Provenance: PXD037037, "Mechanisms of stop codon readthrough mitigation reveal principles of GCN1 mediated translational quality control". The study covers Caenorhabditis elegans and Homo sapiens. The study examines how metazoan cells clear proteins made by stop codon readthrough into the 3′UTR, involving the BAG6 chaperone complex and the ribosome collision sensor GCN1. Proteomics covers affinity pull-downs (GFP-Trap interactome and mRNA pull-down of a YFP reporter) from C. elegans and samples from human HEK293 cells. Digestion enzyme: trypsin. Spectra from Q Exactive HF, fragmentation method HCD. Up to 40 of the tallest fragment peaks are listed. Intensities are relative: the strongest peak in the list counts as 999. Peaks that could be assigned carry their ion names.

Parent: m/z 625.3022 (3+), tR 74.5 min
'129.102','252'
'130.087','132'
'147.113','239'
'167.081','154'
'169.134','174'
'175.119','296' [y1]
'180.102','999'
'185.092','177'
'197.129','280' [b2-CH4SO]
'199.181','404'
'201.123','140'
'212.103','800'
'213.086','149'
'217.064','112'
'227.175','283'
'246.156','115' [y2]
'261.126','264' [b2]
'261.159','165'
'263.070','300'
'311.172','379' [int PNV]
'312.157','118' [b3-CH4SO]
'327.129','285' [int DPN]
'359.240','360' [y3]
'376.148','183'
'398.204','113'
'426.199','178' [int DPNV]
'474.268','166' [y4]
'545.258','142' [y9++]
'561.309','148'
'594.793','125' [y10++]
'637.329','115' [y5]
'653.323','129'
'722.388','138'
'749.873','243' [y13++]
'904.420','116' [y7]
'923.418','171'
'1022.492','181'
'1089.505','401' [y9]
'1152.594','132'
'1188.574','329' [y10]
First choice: IM(ox)DPNVVGQNH(ox)YDIAR - 70%